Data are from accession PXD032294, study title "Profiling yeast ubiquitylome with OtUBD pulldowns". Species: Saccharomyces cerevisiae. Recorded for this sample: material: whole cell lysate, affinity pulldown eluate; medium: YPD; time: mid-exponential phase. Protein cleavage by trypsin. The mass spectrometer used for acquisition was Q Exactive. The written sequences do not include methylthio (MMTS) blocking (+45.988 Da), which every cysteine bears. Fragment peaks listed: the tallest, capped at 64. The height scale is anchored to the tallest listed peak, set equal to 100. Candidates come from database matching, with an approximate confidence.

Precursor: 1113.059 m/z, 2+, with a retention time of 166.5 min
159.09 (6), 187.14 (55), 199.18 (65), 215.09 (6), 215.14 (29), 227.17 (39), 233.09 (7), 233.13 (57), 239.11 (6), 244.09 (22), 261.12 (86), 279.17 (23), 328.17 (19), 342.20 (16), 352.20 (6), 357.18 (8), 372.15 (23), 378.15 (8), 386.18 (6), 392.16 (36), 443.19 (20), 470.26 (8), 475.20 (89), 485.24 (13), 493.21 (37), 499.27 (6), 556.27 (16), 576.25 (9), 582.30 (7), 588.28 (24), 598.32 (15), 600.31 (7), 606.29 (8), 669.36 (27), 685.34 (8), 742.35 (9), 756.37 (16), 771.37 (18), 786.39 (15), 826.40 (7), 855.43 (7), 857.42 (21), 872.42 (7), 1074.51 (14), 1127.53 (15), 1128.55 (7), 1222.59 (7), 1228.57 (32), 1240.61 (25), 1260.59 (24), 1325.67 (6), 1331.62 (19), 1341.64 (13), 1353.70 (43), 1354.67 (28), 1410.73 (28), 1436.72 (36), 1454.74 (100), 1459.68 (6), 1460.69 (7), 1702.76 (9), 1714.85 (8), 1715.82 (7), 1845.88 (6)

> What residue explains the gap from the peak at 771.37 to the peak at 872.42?
The spacing comes out at 101.05. That corresponds to threonine (T), residue mass 101.05.

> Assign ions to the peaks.
ion	m/z
Imm-W	159.09
a2	199.18
b2	227.17
y2	279.17
b3	342.20
internal THI	352.20
internal IDQ	357.18
internal DQQ	372.15
internal QAW	386.18
internal PYM	392.16
internal DQQA	443.19
b4	470.26
internal IDQQ	485.24
internal TPYM	493.21
b5	598.32
internal PYMTI	606.29
b6	669.36
y6	771.37
b7	855.43
y7	872.42
b10-H2O	1222.59
b10	1240.61
b11	1353.70
b12-H2O	1436.72
b12	1454.74
b14	1714.85
b15	1845.88

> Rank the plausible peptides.
* IIDQQAWFTHITPYMTIF (99%)

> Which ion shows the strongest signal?
For m/z 1454.74, the assignment is b12: the first 12 residues (IIDQQAWFTHIT), charge 1+.